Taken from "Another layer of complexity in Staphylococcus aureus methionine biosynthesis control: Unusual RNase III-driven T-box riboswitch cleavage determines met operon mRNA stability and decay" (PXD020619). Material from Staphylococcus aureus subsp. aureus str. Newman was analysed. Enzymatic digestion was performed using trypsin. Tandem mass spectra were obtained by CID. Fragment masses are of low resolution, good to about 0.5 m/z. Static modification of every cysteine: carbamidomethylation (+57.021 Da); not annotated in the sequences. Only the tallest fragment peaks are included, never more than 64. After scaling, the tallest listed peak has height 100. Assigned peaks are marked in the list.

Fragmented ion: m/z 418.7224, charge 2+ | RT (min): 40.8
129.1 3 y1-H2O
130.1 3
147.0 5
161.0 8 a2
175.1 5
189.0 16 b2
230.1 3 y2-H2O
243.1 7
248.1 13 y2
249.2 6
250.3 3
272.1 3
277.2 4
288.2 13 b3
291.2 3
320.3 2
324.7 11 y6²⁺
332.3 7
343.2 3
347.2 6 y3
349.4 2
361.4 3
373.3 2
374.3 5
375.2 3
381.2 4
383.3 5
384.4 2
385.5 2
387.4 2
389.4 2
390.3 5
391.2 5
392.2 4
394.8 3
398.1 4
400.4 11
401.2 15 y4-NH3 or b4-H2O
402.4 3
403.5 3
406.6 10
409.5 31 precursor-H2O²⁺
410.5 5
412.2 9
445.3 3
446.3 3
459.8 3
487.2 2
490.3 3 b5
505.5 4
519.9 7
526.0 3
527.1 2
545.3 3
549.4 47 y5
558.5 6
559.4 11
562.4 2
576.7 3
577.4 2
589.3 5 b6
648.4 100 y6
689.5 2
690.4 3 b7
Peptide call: GMVMAVTK
P(correct): 99%
Mods: none; Chemical formula: C35H65N9O10S2; Theoretical neutral mass: 835.4296 Da; Explained intensity: 58%; Bonds covered: 5 of 7; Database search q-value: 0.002; Species: Staphylococcus aureus; Observed mass: 835.430 Da; Stretches of unproven order: G1-M2, M4-A5